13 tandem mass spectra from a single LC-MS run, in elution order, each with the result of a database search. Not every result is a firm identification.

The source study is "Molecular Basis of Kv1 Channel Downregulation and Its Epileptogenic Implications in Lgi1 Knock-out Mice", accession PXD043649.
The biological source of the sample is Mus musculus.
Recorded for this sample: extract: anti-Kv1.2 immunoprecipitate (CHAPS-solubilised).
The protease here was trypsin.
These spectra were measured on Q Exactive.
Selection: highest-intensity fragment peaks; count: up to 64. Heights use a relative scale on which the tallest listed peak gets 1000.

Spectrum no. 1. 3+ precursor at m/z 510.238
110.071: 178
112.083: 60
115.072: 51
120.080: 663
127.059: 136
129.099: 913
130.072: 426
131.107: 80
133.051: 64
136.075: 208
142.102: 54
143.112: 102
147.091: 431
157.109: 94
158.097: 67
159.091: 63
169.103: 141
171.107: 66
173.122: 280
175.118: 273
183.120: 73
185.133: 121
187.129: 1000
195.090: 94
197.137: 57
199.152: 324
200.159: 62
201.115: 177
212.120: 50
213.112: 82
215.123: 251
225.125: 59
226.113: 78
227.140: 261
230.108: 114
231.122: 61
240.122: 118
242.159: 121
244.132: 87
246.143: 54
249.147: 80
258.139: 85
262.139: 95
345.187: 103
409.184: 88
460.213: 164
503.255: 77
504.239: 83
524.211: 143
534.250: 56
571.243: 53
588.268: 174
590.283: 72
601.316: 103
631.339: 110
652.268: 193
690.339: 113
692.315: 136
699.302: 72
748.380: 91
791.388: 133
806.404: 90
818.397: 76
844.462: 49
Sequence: TLKEEFQ[Deamidated]QDM[Oxidation]SR, probability 45%; alternatively TLKEEFQQDM[Oxidation]SR via the M+1 peak, probability 35%
Annotation (top candidate): imm. F (120.080); y(1) (175.118); y(5) (652.268); y(5)-CH4SO (588.268); y(4)-CH4SO (460.213); y(4) (524.211); y(3)-CH4SO (345.187); b(5) (601.316); y(1)-H2O (157.109); b(6) (748.380); y(3) (409.184)

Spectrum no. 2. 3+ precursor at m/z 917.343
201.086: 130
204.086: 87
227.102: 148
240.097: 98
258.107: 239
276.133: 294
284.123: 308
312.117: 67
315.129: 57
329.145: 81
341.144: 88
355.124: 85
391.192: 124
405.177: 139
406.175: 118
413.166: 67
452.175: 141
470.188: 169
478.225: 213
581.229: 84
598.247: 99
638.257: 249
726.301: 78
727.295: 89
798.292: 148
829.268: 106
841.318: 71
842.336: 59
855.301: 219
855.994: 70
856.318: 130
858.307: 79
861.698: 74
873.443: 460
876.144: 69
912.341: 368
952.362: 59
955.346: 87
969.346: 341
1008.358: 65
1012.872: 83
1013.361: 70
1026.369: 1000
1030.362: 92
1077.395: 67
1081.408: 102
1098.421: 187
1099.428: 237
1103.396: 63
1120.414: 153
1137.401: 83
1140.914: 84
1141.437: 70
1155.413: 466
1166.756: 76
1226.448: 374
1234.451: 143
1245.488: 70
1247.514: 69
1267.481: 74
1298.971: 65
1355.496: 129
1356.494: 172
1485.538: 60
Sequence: GPEGEQQDAGEFQEAEGGGGC[Carbamidomethyl]C[Carbamidomethyl]SSER with a sodium ion in place of a proton (+21.982 Da) (unlocalised), probability 90%
Protein match: Potassium voltage-gated channel subfamily A member 6 (Kcna6, Q61923); Residues: 17-42
Annotation: y(10) (1026.369); y(11) (1155.413); y(12) (1226.448); y(8) (912.341); y(9) (969.346); b(3) (284.123); internal FQ (276.133); y(5) (638.257); internal EQ (258.107); y(7) (855.301); y(4) (478.225); y(13) 13C (1356.494); b(5) (470.188); b(11) (1120.414); y(6) (798.292); internal PE (227.102); b(5)-H2O (452.175); internal FQE (405.177); internal EA (201.086); y(13) (1355.496); y(3) (391.192); b(6) (598.247); internal EQ-H2O (240.097); b(4) (341.144); y(18)^2+ (955.346); b(6)-NH3 (581.229); y(21)^2+ (1140.914); y(19)^2+ (1012.872); y(11)-H2O (1137.401); internal QEA (329.145); b(7) (726.301); b(12) (1267.481); b(8) (841.318); internal PEGE (413.166); y(10)-H2O (1008.358); b(11)-NH3 (1103.396); b(10)-NH3 (952.362); internal GEQ (315.129)

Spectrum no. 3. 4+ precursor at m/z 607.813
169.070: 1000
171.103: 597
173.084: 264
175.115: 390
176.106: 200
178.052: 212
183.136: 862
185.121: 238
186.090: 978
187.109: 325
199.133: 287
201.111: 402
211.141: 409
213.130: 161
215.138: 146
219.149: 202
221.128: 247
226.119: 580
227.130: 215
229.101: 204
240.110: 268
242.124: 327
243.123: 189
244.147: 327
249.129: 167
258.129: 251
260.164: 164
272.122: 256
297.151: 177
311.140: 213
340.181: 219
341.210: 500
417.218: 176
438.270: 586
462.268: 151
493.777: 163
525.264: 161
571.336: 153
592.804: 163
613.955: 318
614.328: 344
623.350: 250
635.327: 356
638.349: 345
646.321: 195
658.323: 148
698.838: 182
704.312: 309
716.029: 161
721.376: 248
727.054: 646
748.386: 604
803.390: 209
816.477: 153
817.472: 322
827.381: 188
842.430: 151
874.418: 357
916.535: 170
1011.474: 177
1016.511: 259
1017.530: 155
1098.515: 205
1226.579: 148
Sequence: GQPLEPKVYTMGPPRE[Carbamidomethyl]ELSSR, probability 20%; alternatively GQPLEPKVYTMGPPREE[Carbamidomethyl]LSSR, probability 20%
Annotation (top candidate): b(2) (186.090); b(14)^2+ (748.386); y(16)^3+ (635.327); y(10)^2+ (592.804); y(18)^3+ (716.029); b(5) (525.264); y(4) (462.268); y(11)^2+ (658.323)

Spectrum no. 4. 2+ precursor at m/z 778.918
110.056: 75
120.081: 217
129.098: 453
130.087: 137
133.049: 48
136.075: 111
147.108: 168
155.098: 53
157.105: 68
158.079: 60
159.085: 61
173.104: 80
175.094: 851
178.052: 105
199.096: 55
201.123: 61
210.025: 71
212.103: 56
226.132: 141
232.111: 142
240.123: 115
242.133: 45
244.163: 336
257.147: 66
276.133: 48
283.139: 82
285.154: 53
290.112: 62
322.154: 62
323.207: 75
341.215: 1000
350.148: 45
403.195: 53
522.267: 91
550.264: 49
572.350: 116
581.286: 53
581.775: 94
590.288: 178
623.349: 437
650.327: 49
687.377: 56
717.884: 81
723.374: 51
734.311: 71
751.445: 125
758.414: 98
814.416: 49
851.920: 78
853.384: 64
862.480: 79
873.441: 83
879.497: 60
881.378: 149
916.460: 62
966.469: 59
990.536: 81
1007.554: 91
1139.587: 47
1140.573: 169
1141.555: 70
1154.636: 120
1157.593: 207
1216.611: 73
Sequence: LSW[Oxidation]FQQKPGQPPK, probability 90%
Annotation: y(3) (341.215); y(6) (623.349); y(2) (244.163); imm. F (120.081); y(1)-NH3 (130.087); y(7) (751.445); y(10) (1154.636); y(9) (1007.554); a(4) (522.267); internal PGQ (283.139); y(9)-NH3 (990.536); y(8)-NH3 (862.480); y(3)-H2O (323.207); b(10) (1216.611); b(7)-H2O (916.460); b(2) (201.123); y(8) (879.497); b(3) (403.195); b(4) (550.264)

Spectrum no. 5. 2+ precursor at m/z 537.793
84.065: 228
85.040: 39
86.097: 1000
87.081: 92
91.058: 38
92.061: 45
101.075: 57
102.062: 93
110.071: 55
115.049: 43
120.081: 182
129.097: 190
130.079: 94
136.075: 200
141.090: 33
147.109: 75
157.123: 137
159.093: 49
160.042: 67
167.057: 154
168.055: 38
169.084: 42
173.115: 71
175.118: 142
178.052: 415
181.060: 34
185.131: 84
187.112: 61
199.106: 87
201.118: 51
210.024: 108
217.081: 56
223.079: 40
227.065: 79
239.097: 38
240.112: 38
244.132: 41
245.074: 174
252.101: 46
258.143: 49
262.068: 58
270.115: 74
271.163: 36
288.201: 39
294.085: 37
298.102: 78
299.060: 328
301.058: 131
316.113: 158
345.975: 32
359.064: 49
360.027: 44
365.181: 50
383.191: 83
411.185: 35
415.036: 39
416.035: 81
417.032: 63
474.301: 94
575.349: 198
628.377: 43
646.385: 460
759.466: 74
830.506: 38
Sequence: EE[Carbamidomethyl]LARMLR, probability 50%; alternatively E[Carbamidomethyl]ELARMLR, probability 15%
Annotation (top candidate): imm. L/I (86.097); y(5) (646.385); y(4) (575.349); b(2) (316.113); y(1) (175.118); b(2)-H2O (298.102); y(6) (759.466); y(2) (288.201); b(3)-H2O (411.185)

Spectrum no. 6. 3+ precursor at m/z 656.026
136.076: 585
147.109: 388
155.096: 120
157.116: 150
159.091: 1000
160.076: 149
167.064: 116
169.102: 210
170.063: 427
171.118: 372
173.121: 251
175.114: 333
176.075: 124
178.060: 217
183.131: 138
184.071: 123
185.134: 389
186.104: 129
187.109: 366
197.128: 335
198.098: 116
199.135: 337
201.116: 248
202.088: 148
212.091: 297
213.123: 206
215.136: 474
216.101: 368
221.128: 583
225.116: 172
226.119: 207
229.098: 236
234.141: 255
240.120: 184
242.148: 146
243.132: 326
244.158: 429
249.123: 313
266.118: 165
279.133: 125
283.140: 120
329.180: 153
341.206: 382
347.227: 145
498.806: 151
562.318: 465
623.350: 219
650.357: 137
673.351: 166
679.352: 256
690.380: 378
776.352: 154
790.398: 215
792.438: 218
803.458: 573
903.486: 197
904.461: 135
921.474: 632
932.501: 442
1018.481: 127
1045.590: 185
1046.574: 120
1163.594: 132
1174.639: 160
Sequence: GTKDLSAKQLQEM[Oxidation]LGLSK via the M+3 peak, probability 40%; alternatively GTKDLSAKQ[Deamidated]LQEM[Oxidation]LGLSK via the M+2 peak, probability 10%
Annotation (top candidate): y(8) (921.474); y(2) (234.141); b(7) (673.351); y(3) (347.227); b(12)^2+ (650.357); y(8)-NH3 (904.461)

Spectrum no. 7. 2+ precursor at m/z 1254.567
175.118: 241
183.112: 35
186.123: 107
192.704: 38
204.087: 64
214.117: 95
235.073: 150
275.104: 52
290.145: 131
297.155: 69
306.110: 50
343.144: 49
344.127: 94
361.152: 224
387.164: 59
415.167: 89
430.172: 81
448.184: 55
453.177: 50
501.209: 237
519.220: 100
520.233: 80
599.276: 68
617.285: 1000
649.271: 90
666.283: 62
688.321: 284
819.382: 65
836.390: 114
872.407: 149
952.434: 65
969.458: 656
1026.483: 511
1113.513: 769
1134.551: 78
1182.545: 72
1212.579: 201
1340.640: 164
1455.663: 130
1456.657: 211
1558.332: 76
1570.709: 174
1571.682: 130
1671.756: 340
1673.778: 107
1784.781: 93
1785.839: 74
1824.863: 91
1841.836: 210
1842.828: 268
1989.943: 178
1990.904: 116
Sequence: NVM[Oxidation]SAFGLTDDQVSGPPSAPTEDR via the M+1 peak, probability 90%
Protein match: TFG protein (Tfg, Q9Z1A1); Residues: 181-204
Annotation: y(5) (617.285); y(11) (1113.513); y(9) (969.458); y(10) (1026.483); y(6) (688.321); y(18) 13C (1842.828); y(1) (175.118); b(5)-H2O (501.209); b(3) (361.152); y(14) 13C (1456.657); y(18) (1841.836); y(12) (1212.579); y(13) (1340.640); internal M[Oxidation]S (235.073); y(8) (872.407); y(2) (290.145); y(14) (1455.663); b(8) (836.390); a(2) (186.123); b(5) (519.220); b(2) (214.117); b(3)-NH3 (344.127); b(4)-H2O (430.172); y(4) (520.233); b(3)-CH4SO (297.155); y(5)-H2O (599.276); y(9)-NH3 (952.434); b(6) (666.283); b(4) (448.184); internal M[Oxidation]SA (306.110); internal M[Oxidation]SAF (453.177); b(3)-H2O (343.144)

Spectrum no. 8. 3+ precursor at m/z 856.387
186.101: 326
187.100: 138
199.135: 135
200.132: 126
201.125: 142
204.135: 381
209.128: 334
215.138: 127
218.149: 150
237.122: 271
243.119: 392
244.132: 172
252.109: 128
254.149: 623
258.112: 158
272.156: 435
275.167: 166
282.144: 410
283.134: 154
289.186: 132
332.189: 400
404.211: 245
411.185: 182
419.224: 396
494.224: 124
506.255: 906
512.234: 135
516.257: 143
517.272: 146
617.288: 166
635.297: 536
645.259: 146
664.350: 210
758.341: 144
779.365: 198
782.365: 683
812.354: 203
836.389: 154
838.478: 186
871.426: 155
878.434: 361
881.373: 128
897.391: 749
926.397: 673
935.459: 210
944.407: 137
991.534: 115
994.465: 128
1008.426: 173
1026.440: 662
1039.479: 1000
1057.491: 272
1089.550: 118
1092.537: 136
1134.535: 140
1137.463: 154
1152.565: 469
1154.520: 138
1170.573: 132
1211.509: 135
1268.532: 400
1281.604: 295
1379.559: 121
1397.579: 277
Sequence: E[Carbamidomethyl]IETYHNLLEGGQEDFESSGAGK, probability 65%
Annotation: b(8)-H2O (1039.479); y(6) (506.255); y(9) (897.391); y(8) (782.365); b(7)-H2O (926.397); y(10) (1026.440); y(7) (635.297); b(9)-H2O (1152.565); a(2) (272.156); b(2)-H2O (282.144); y(4) (332.189); y(13) (1268.532); y(5) (419.224); y(2) (204.135); b(10)-H2O (1281.604); y(14) (1397.579); b(8) (1057.491); b(6)-H2O (812.354); b(3)-H2O (411.185); y(10)-H2O (1008.426); y(3) (275.167); y(7)-H2O (617.288); y(11)-NH3 (1137.463); b(7) (944.407); b(4)-H2O (512.234); y(12) (1211.509); b(9) (1170.573); internal HN (252.109); y(14)-H2O (1379.559)

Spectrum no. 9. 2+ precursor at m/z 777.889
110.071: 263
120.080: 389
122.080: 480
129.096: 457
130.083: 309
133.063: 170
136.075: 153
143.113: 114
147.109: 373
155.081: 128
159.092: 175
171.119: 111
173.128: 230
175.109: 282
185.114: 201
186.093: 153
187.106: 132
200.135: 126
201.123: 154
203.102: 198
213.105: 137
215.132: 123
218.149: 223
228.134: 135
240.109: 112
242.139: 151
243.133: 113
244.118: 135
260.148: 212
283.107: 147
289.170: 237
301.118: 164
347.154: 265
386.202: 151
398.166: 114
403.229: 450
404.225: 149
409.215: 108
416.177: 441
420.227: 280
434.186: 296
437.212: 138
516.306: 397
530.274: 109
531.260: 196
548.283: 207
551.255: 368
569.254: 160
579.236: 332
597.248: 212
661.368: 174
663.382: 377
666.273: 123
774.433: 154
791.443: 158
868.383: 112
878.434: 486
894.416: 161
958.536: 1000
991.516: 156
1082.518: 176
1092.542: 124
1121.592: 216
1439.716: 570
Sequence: no reliable match

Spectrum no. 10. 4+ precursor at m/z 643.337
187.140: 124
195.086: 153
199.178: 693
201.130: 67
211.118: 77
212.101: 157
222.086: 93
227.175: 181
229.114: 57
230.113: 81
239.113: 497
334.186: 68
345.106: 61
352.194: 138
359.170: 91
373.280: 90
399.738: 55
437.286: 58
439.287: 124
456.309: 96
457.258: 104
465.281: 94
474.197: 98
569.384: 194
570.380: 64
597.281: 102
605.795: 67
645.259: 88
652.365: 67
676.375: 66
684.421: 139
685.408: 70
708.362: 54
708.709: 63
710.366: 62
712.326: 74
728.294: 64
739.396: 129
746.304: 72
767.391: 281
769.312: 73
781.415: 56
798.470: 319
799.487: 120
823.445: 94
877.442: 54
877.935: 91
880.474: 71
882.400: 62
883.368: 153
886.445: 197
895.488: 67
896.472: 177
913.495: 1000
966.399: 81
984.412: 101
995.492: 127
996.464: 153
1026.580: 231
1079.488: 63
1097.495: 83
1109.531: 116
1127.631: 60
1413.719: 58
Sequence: not identified

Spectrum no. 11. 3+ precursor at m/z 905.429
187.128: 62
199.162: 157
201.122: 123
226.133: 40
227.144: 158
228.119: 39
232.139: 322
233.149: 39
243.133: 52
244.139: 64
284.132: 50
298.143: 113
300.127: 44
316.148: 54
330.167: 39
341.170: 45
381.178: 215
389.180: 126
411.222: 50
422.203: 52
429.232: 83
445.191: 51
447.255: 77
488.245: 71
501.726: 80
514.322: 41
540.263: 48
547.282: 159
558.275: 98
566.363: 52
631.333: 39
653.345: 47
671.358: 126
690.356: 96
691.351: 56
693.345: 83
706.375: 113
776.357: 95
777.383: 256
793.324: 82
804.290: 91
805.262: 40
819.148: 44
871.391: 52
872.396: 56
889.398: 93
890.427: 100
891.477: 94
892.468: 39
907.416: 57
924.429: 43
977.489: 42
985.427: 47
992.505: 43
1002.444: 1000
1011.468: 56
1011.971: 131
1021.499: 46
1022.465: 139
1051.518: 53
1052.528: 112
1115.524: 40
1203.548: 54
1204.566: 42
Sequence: LLDSLEPPGEPGPSTSIPENDTVDGR and a sodium ion in place of a proton (+21.982 Da), position not fixed by the fragments, probability 40%
Annotation: y(9) (1002.444); y(2) (232.139); internal EPPG (381.178); y(5) (547.282); y(20)^2+ (1022.465); b(6) (671.358); y(10)^2+ (558.275); y(7) (776.357); b(4) (429.232); y(9)^2+ (501.726); internal LDS (316.148); internal DSLE (445.191); b(4)-H2O (411.222); y(9)-NH3 (985.427); b(6)-H2O (653.345); y(10) (1115.524); internal SLE (330.167)

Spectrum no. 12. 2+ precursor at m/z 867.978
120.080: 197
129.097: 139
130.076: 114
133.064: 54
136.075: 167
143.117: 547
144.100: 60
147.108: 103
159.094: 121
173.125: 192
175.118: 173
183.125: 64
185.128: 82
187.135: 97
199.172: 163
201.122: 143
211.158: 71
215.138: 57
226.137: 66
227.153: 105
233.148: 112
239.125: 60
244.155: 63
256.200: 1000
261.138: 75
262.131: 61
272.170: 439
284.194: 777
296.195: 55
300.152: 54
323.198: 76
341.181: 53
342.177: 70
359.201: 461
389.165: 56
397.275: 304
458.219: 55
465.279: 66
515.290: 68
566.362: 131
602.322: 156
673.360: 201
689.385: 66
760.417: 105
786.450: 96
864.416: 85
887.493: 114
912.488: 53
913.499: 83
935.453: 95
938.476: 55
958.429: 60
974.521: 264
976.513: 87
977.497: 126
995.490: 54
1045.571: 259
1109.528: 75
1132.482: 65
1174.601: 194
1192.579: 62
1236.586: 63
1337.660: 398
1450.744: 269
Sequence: [Carbamidomethyl]-LLIYSTSNLASGVPSR, probability 75%
Annotation: a(2) (256.200); b(2) (284.194); a(1) (143.117); y(3) (359.201); b(3) (397.275); y(7) (673.360); y(1) (175.118); imm. Y (136.075); y(6) (602.322); y(8) (786.450); internal LA (185.128); y(3)-NH3 (342.177); y(5) (515.290); internal SGVP (341.181)

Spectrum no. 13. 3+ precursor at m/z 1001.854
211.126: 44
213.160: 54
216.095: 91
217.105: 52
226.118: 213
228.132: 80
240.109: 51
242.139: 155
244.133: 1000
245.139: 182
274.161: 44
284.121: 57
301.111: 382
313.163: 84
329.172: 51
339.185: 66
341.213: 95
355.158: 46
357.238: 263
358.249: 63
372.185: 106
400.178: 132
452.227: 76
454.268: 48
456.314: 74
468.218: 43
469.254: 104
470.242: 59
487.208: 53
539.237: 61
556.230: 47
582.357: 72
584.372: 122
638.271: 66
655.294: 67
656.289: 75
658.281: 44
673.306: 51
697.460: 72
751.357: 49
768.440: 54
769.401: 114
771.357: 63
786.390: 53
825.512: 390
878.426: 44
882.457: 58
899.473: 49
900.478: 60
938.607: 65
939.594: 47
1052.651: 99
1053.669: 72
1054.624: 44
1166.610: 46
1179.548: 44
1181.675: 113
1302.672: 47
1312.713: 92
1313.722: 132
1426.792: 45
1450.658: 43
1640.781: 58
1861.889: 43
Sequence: NEGVSSVLLGASNAEQLMENIGAIQVLPK with a sodium ion in place of a proton (+21.982 Da); the site is not settled, probability 90%
Protein match: Voltage-gated potassium channel subunit beta-2 (Kcnab2, P62482); Residues: 314-342
Annotation: y(8) (825.512); b(3) (301.111); y(12) 13C (1313.722); b(4) (400.178); y(5) (584.372); y(11) (1181.675); a(4) (372.185); internal IQV (341.213); y(12) (1312.713); a(2) (216.095); y(4) (456.314); y(6) (697.460); b(7)-H2O (655.294); b(8) (786.390); b(5) (487.208); b(7) (673.306); b(9) (899.473); y(25)^2+ (1302.672); b(6)-H2O (556.230); b(15) (1450.658)